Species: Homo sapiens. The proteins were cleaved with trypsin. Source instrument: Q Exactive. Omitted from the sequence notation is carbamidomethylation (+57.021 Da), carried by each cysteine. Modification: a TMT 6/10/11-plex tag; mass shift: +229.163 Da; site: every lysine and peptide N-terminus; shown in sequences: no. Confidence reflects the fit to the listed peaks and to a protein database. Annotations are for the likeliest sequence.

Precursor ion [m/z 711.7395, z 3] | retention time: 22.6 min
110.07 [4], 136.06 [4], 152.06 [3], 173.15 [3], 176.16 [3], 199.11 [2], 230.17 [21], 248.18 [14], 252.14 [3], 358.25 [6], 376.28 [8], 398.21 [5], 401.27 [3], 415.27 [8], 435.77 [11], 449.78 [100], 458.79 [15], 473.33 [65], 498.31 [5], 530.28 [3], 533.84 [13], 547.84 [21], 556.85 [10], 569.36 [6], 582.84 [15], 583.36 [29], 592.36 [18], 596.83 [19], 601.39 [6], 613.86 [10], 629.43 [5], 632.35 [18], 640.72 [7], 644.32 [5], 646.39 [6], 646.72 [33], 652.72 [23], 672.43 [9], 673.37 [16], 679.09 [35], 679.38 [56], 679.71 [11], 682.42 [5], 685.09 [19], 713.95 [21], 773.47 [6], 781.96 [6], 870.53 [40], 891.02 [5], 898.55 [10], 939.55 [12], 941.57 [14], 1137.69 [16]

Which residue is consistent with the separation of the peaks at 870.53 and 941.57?
Delta = 71.04; match: alanine (A) (residue mass 71.04).

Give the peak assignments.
[(376.28, "y1"), (473.33, "y2"), (601.39, "y3"), (672.43, "y4"), (773.47, "y5"), (870.53, "y6"), (435.77, "y6++"), (941.57, "y7"), (1137.69, "y9"), (358.25, "b2++"), (415.27, "b3++"), (596.83, "b6++"), (632.35, "b7++"), (898.55, "b4-H3PO4"), (449.78, "b4-H3PO4++"), (498.31, "b5-H3PO4++"), (547.84, "b6-H3PO4++"), (583.36, "b7-H3PO4++"), (682.42, "b9-H3PO4++"), (781.96, "b11-H3PO4++"), (679.09, "p-H3PO4+++"), (199.11, "PT internal"), (398.21, "PTAQ internal"), (230.17, "cleaved tag")]

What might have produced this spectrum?
1) KQNS(ph)PVAPTAQPK (prob. 99%)

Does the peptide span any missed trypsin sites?
Missed after K1; count 1.

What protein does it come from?
Coiled-coil and C2 domain-containing protein 1A (CC2D1A, Q6P1N0), residues 452 to 464.

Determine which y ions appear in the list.
y1, y2, y3, y4, y5, y6, y7 and y9.